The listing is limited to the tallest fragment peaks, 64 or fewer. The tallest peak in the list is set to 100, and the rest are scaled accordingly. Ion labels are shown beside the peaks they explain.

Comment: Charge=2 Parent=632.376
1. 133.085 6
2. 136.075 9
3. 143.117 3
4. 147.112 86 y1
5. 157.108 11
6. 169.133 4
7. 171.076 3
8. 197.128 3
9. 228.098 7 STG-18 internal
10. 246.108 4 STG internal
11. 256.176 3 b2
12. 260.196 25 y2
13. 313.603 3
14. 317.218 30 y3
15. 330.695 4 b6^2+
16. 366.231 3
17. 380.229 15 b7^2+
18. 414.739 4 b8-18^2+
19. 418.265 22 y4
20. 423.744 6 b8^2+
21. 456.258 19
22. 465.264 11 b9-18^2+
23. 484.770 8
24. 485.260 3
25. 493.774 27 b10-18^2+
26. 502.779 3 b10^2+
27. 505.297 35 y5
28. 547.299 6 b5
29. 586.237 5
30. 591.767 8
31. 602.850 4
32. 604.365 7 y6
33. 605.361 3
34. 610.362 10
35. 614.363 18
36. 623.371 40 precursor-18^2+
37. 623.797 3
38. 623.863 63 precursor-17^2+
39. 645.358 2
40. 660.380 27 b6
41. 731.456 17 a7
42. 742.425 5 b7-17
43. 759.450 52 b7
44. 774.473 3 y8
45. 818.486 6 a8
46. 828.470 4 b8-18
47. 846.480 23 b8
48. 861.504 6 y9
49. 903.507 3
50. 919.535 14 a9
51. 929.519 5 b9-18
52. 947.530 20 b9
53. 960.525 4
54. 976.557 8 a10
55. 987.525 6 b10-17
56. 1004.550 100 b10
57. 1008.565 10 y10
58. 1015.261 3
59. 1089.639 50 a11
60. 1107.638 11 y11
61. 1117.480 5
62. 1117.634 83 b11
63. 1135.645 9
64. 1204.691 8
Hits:
  RVFSGLVSTGLK: very strong
Modified residues: none
Monoisotopic mass: 1262.7347 Da
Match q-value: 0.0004
Source protein: Elongation factor 2 (EEF2, P13639)
Residues: 415-426
Protein's organism: Homo sapiens
Order not fixed by the main ion series: none

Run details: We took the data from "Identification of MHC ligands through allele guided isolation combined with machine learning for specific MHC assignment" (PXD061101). Organism: Homo sapiens. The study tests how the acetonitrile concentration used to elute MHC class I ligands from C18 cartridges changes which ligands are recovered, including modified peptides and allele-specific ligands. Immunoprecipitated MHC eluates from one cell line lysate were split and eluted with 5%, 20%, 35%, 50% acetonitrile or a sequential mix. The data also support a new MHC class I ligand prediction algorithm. W6/32 immunoprecipitation of MHC class I from CHAPS lysates, TFA elution, split onto C18 Sep-Pak with 5/20/35/50% ACN or sequential elution, C18 desalting; nanoLC (EASY-nLC 1200, C18-AQ, 44 min) on Orbitrap Exploris 480 / Q Exactive, DDA. The sample: strain: LP-1; material: cell line MHC class I immunopeptides; extract: 50% acetonitrile C18 elution. Proteolytic digestion was not part of the sample preparation. The fragmentation method was HCD.